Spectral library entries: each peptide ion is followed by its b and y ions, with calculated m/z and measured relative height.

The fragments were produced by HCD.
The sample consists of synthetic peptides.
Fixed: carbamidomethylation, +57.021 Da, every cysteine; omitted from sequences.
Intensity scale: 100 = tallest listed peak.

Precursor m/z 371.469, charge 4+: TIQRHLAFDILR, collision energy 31
175.119; 55 y1
201.147; 2 y3^2
215.139; 14 b2
288.203; 100 y2
318.682; 15 b5^2
375.224; 28 b6^2
401.287; 15 y3
410.743; 28 b7^2
461.274; 4 y11^3
484.277; 3 b8^2
499.299; 8 b4
541.791; 12 b9^2
636.358; 33 b5
749.442; 3 b6
820.479; 4 b7

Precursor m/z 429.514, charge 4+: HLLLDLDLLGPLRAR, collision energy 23
175.119; 2 y1
239.163; 1 b4^2
251.150; 7 b2
261.505; 2 y7^3
299.199; 5 y8^3
306.701; 4 y5^2
335.211; 75 y6^2
353.218; 2 b6^2
364.234; 10 b3
375.236; 2 y10^3
391.753; 100 y7^2
448.295; 65 y8^2
477.318; 11 b4
505.809; 85 y9^2
562.351; 11 y10^2
592.345; 61 b5
619.864; 7 y11^2
705.429; 10 b6
820.456; 30 b7
933.540; 7 b8

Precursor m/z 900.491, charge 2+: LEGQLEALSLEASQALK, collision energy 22
147.113; 13 y1
243.134; 17 b2
260.197; 9 y2
300.155; 3 b3
331.234; 13 y3
428.214; 33 b4
459.293; 10 y4
541.298; 26 b5
546.325; 19 y5
617.362; 25 y6
630.346; 1 y12^2
670.341; 27 b6
686.888; 1 y13^2
741.378; 33 b7
746.404; 39 y7
750.917; 4 y14^2
779.428; 18 y15^2
843.949; 4 y16^2
854.462; 46 b8
859.488; 32 y8
941.494; 12 b9
946.520; 100 y9
1054.578; 7 b10
1059.604; 42 y10
1130.642; 51 y11
1183.620; 9 b11
1254.658; 6 b12
1259.684; 47 y12
1341.690; 3 b13
1372.768; 25 y13
1469.748; 2 b14
1500.827; 1 y14
1540.785; 4 b15
1557.848; 5 y15
1653.869; 5 b16

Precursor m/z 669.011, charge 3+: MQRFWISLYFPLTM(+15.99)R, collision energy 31
175.119; 4 y1
260.106; 1 b2
317.173; 47 y5^2
322.154; 1 y2
375.181; 5 b5^2
390.707; 17 y6^2
416.207; 3 b3
423.202; 10 y3
431.723; 3 b6^2
475.239; 10 b7^2
531.781; 6 b8^2
536.286; 11 y4
563.276; 3 b4
613.313; 4 b9^2
633.339; 100 y5
686.847; 1 b10^2
749.355; 11 b5
780.407; 29 y6
862.439; 9 b6
943.471; 17 y7
949.471; 15 b7
1056.555; 2 y8
1062.555; 23 b8
1143.587; 4 y9
1225.619; 19 b9
1372.687; 6 b10

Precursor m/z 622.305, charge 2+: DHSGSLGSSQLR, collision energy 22
175.119; 6 y1
253.093; 100 b2
288.203; 2 y2
340.125; 27 b3
397.147; 7 b4
416.262; 2 y3
478.707; 1 b10^2
484.179; 12 b5
503.294; 6 y4
564.791; 42 y11^2
590.326; 9 y5
597.263; 21 b6
647.347; 43 y6
654.284; 7 b7
741.316; 4 b8
760.431; 14 y7
828.348; 1 b9
847.463; 8 y8
904.485; 33 y9
956.407; 2 b10
991.517; 84 y10
1069.491; 4 b11

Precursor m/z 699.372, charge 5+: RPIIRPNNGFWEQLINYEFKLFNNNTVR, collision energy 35
175.119; 28 y1
274.187; 5 y2
375.235; 9 y3
451.251; 4 b11^3
481.288; 3 b8^2
489.278; 9 y4
494.265; 4 b12^3
509.799; 10 b9^2
553.309; 11 y9^2
583.333; 65 b10^2
603.321; 13 y5
626.844; 18 y10^2
676.373; 82 b11^2
691.365; 14 y11^2
717.364; 29 y6
740.894; 88 b12^2
772.896; 15 y12^2
804.923; 100 b13^2
829.918; 39 y13^2
839.445; 10 b20^3
861.465; 33 b14^2
864.432; 57 y7
886.460; 16 y14^2
918.007; 6 b15^2
943.002; 6 y15^2
977.516; 48 y8
1105.611; 19 y9
1252.680; 12 y10
1381.722; 4 y11

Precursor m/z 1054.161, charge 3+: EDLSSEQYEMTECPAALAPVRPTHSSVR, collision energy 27
175.119; 15 y1
245.077; 18 b2
445.193; 11 b4
568.320; 35 y10^2
603.839; 17 y11^2
660.381; 17 y12^2
779.944; 45 y15^2
859.960; 55 y16^2
924.481; 38 y17^2
975.005; 75 y18^2
1040.525; 71 y19^2
1105.046; 100 y20^2
1186.578; 91 y21^2
1250.607; 58 y22^2
1315.129; 31 y23^2
1358.645; 24 y24^2
1402.161; 14 y25^2

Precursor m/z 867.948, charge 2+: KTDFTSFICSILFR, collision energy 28
175.119; 28 y1
230.150; 10 b2
322.187; 8 y2
345.177; 35 b3
435.271; 11 y3
492.245; 9 b4
593.293; 21 b5
635.388; 21 y5
795.418; 60 y6
908.502; 45 y7
940.477; 11 b8
1055.571; 55 y8
1142.603; 100 y9
1243.650; 85 y10
1390.719; 53 y11
1505.746; 65 y12
1606.793; 39 y13

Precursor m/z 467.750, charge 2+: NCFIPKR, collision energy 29
175.119; 18 y1
257.179; 1 y4^2
275.081; 50 b2
303.214; 2 y2
330.713; 2 y5^2
400.267; 91 y3
410.729; 32 y6^2
422.149; 33 b3
513.351; 44 y4
535.233; 2 b4
660.419; 100 y5
820.450; 7 y6

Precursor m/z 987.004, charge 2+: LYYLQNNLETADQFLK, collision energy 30
147.113; 15 y1
260.197; 8 y2
277.155; 100 b2
407.265; 12 y3
440.218; 65 b3
535.324; 21 y4
553.302; 8 b4
650.351; 16 y5
681.361; 6 b5
721.388; 17 y6
795.404; 5 b6
822.436; 33 y7
951.478; 37 y8
1064.562; 21 y9
1178.605; 19 y10
1292.648; 46 y11
1420.707; 27 y12
1533.791; 14 y13